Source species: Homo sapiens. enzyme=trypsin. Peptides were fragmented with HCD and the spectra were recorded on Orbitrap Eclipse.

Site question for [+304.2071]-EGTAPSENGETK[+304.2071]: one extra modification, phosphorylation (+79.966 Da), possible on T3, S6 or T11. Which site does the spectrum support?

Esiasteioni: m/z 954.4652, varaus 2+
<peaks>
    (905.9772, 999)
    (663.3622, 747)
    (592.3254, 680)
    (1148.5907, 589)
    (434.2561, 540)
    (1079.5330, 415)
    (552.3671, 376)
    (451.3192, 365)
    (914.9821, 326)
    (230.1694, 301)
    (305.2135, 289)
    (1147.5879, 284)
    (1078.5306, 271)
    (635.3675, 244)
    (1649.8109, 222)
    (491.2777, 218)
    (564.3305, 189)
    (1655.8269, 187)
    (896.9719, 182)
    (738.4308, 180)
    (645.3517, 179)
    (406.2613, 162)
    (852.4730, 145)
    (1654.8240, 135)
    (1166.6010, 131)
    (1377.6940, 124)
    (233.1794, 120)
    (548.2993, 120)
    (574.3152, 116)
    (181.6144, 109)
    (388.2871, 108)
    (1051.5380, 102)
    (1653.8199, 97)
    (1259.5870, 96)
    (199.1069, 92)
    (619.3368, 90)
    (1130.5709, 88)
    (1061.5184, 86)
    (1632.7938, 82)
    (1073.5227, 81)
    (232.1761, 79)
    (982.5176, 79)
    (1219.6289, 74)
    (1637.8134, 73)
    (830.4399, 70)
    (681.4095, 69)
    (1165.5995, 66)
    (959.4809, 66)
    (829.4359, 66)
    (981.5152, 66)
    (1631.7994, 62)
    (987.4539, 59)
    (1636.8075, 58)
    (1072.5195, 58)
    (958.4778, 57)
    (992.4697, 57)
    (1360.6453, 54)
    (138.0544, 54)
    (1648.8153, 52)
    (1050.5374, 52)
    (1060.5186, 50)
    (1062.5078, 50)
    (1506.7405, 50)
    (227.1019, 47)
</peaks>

Take b3 at 592.3254 and b4 at 663.3622: this evidence fits S6 and not T3. S6 fits y2 at 552.3671, y4 at 738.4308 and y5 at 852.4730; the alternative, T11, fails to. The answer is S6, corresponding to [+304.2071]-EGTAPS[+79.9663]ENGETK[+304.2071].

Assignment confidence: 99%
Fragment annotation:
y1	451.3192
y2	552.3671
y3	681.4095
y4	738.4308
y5	852.4730
y6	981.5152
b1	434.2561
b2	491.2777
b3	592.3254
b4	663.3622
y7-H3PO4	1050.5374
y8-H3PO4	1147.5879
b3-H2O	574.3152
b4-H2O	645.3517
b6-H3PO4	829.4359
b7-H3PO4	958.4778
b8-H3PO4	1072.5195
a1	406.2613
a3	564.3305
a4	635.3675
intact tag	305.2135
b6-H3PO4 isotope	830.4399
b7-H3PO4 isotope	959.4809
y6 isotope	982.5176